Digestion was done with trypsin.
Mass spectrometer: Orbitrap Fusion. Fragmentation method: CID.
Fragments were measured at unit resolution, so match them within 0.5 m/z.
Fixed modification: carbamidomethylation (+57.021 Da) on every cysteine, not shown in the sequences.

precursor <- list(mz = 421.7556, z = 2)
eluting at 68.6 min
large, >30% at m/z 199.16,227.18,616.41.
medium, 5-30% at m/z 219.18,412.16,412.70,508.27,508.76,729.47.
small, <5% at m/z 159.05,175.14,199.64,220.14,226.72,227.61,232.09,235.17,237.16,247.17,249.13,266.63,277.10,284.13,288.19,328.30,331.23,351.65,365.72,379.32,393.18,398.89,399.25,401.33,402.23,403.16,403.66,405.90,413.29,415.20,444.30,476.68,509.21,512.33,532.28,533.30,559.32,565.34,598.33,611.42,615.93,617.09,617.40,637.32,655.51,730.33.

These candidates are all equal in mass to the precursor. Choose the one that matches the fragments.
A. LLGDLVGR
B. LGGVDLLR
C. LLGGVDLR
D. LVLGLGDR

The answer is A, LLGDLVGR.

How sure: 99%
Peak assignments: y2 (232.09), y3 (331.23), y4 (444.30), y5 (559.32), y6 (616.41), y7 (729.47), b2 (227.18), b4 (399.25), b5 (512.33), b6 (611.42), a2 (199.16), prec-H2O 2+ (412.70), y7 M+1 (730.33)